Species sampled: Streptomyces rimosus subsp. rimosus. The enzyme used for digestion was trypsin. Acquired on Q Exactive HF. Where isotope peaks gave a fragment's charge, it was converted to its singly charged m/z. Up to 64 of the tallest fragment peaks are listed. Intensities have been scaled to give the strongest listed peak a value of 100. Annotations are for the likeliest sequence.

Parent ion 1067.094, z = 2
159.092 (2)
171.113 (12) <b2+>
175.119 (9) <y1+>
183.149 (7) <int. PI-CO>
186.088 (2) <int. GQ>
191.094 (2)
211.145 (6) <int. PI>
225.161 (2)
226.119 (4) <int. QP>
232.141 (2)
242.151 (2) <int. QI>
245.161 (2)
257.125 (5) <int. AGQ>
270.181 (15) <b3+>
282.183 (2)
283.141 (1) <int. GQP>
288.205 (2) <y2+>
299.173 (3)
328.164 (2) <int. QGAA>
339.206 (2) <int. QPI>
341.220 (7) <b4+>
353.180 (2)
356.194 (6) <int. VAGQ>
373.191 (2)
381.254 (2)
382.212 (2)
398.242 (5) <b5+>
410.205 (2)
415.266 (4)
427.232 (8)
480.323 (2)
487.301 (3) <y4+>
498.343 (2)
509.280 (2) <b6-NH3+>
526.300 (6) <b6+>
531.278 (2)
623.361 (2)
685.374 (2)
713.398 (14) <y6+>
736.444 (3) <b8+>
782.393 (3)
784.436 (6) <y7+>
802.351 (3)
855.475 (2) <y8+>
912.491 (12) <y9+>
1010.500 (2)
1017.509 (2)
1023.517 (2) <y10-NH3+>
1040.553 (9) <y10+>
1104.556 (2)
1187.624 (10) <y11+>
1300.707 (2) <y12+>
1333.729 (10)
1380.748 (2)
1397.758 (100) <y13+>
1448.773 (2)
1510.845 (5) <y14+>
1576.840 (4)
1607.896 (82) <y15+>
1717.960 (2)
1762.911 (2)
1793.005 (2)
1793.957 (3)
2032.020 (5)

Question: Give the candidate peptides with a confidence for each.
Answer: AVVAGQPIPLFQGAAPEAQIR
Confidence: 0.99

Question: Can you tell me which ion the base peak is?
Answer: m/z 1397.758 is y13+: the last 13 residues (PLFQGAAPEAQIR), charge 1+.

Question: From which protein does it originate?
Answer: Thioredoxin (trxA1, A0ABY3YXZ8), residues 125 to 145.

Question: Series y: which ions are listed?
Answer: y1, y2, y4, y6, y7, y8, y9, y10, y11, y12, y13, y14 and y15.